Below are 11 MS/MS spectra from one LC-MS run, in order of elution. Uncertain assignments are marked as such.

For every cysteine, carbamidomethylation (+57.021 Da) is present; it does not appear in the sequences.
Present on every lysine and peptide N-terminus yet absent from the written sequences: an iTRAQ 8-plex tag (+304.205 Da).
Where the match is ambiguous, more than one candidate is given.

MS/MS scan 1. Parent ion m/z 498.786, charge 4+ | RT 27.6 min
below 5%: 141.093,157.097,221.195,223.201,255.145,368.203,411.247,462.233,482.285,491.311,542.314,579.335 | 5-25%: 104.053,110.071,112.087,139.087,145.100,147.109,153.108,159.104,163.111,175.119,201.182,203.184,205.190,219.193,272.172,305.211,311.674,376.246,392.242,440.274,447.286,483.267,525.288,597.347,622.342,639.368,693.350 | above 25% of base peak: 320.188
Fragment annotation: 175.12 is y1, 272.17 is y2, 542.31 is y4, 639.37 is y5, 320.19 is y5++, 376.25 is b1, 447.29 is b2, 693.35 is b4, 255.15 is y2-NH3, 411.25 is y3-NH3, 525.29 is y4-NH3, 622.34 is y5-NH3, 311.67 is y5-NH3++, 368.20 is internal PNR, 104.05 is M immonium, 112.09 is R-NH3 immonium, 305.21 is tag ion
ID: AAMDLKDPNRPR
Estimated probability: 0.99

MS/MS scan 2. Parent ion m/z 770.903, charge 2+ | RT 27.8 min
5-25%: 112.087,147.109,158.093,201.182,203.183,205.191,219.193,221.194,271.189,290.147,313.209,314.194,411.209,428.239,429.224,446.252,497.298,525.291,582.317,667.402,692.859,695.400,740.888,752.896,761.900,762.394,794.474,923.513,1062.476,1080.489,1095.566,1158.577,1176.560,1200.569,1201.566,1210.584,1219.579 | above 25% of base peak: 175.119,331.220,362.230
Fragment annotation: 175.12 is y1, 331.22 is y2, 446.25 is y3, 362.23 is b1, 525.29 is b2, 582.32 is b3, 695.40 is b4, 794.47 is b5, 923.51 is b6, 1095.57 is b8, 1210.58 is b9, 158.09 is y1-NH3, 313.21 is y2-H2O, 314.19 is y2-NH3, 428.24 is y3-H2O, 429.22 is y3-NH3, 497.30 is a2, 761.90 is p-H2O++, 762.39 is p-NH3++, 112.09 is R-NH3 immonium
ID: GYGLVEGDDRR
Estimated probability: 0.99

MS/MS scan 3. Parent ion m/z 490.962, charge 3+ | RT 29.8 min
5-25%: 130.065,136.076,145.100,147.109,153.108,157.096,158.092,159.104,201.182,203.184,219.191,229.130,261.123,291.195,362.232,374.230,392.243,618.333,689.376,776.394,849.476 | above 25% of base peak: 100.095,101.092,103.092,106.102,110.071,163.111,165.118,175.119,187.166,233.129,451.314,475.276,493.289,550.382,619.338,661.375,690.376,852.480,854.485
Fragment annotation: 451.31 is y1, 550.38 is y2, 392.24 is b1, 493.29 is b2, 661.38 is b4, 475.28 is b2-H2O, 136.08 is Y immonium
ID: STPAPYVK
Estimated probability: 0.99

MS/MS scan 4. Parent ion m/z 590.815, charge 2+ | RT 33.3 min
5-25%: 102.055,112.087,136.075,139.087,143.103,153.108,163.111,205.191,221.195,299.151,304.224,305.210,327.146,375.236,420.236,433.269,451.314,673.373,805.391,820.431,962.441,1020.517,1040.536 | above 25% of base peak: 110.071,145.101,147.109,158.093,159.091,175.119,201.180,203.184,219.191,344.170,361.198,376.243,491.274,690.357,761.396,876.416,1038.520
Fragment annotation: 175.12 is y1, 361.20 is y2, 690.36 is y5, 805.39 is y6, 376.24 is b1, 491.27 is b2, 820.43 is b5, 158.09 is y1-NH3, 344.17 is y2-NH3, 673.37 is b4-H2O, 102.06 is E immonium, 112.09 is R-NH3 immonium, 159.09 is W immonium
ID: ADVTEWR
Estimated probability: 0.80

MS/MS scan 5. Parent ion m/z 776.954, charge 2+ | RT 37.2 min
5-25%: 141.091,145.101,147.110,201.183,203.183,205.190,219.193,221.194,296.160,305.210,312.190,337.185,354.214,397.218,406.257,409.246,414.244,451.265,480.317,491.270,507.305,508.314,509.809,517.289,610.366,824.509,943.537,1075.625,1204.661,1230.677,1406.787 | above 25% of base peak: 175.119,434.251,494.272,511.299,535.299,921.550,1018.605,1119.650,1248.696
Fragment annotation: 175.12 is y1, 414.24 is y4, 511.30 is y5, 610.37 is y6, 824.51 is y8, 921.55 is y9, 1018.61 is y10, 509.81 is y10++, 1119.65 is y11, 434.25 is b1, 535.30 is b2, 943.54 is b6, 397.22 is y4-NH3, 494.27 is y5-NH3, 517.29 is b2-H2O, 406.26 is a1, 507.31 is a2, 296.16 is internal TPP, 312.19 is internal PTL, 337.19 is internal PPAA, 409.25 is internal PPTL, 508.31 is internal PPTLV, 305.21 is tag ion
ID: ETPPTLVPPAAR
Estimated probability: 0.99

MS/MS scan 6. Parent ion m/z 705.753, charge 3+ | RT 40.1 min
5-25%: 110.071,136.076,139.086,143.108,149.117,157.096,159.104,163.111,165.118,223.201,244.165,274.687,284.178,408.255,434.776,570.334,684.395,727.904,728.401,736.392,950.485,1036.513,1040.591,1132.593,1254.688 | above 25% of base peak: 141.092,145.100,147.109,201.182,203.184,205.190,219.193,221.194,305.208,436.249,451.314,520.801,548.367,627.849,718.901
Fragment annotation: 451.31 is y1, 548.37 is y2, 274.69 is y2++, 436.25 is b1, 434.78 is b2++, 1040.59 is b4, 520.80 is b4++, 570.33 is b5++, 1254.69 is b6, 627.85 is b6++, 684.40 is b7++, 727.90 is b8++, 718.90 is b8-H2O++, 408.26 is a1, 305.21 is tag ion, 728.40 is b8++ iso1
ID: MKGDVDISLPK
Estimated probability: 0.99

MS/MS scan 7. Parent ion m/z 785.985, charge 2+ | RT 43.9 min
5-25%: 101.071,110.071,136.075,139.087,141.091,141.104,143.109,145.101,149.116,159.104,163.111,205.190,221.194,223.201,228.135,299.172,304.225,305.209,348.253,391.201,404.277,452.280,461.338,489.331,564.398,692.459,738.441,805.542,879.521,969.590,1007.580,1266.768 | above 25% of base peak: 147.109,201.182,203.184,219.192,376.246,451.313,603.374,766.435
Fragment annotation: 451.31 is y1, 564.40 is y2, 692.46 is y3, 805.54 is y4, 376.25 is b1, 489.33 is b2, 603.37 is b3, 766.44 is b4, 879.52 is b5, 1007.58 is b6, 348.25 is a1, 461.34 is a2, 738.44 is a4, 228.14 is internal IN, 101.07 is Q immonium, 136.08 is Y immonium, 305.21 is tag ion
ID: AINYIQLK
Estimated probability: 0.99

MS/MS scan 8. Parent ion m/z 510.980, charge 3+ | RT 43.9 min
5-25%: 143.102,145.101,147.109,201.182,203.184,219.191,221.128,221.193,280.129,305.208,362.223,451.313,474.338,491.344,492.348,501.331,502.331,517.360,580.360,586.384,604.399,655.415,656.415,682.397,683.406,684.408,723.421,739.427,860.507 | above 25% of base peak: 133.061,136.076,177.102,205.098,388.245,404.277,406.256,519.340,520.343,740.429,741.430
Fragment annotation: 451.31 is y1, 580.36 is y2, 404.28 is b1, 517.36 is b2, 604.40 is b3, 586.38 is b3-H2O, 305.21 is tag ion
ID: VISVTFEK
Estimated probability: 0.90

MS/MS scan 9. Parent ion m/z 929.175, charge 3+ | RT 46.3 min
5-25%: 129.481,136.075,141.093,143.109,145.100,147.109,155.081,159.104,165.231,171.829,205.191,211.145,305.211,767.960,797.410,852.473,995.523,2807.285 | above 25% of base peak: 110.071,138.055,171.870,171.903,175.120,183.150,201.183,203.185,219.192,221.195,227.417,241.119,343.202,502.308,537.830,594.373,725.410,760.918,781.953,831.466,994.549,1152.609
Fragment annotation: 175.12 is y1, 831.47 is y8, 994.55 is y9, 1152.61 is y11, 502.31 is b3++, 537.83 is b4++, 594.37 is b5++, 760.92 is b8++, 852.47 is b10-NH3++, 110.07 is H immonium, 136.08 is Y immonium, 305.21 is tag ion
ID: KHEALMSDLSAYGSSIQALR
Estimated probability: 0.90

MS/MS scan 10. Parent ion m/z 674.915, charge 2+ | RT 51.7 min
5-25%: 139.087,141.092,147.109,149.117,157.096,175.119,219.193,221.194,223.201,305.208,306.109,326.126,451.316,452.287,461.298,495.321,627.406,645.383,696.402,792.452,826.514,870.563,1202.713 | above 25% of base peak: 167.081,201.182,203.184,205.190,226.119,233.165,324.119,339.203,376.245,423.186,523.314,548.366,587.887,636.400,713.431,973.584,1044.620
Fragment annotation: 175.12 is y1, 713.43 is y6, 826.51 is y7, 973.58 is y8, 376.25 is b1, 523.31 is b2, 636.40 is b3, 696.40 is y6-NH3, 495.32 is a2, 339.20 is internal IPQ, 452.29 is internal IPQL
ID: AFIPQLLSR
Estimated probability: 0.98

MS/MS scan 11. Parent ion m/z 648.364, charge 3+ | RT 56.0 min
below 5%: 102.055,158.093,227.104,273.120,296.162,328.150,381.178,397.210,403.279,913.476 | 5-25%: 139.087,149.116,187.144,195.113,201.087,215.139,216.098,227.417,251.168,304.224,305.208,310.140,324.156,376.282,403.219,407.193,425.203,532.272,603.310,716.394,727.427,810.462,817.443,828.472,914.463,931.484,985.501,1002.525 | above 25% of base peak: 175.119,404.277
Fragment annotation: 175.12 is y1, 532.27 is y4, 603.31 is y5, 716.39 is y6, 817.44 is y7, 931.48 is y8, 1002.53 is y9, 404.28 is b1, 727.43 is b4, 828.47 is b5, 158.09 is y1-NH3, 273.12 is y2-NH3, 913.48 is y8-H2O, 914.46 is y8-NH3, 985.50 is y9-NH3, 810.46 is b5-H2O, 376.28 is a1, 187.14 is internal TL-CO, 195.11 is internal PP, 201.09 is internal AE, 215.14 is internal TL, 216.10 is internal NT, 227.10 is internal PE, 310.14 is internal PET-H2O, 324.16 is internal PPE, 328.15 is internal PET, 425.20 is internal PPET, 102.06 is E immonium
ID: VPPETLANTLAELDR
Estimated probability: 0.99

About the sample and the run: Sample species: Capra hircus. Sample conditions: strain: Anhui white goat; material: ovary; itraq mix: prepubertal and pubertal ovaries. The proteins underwent trypsin digestion. Acquisition instrument: Q Exactive HF.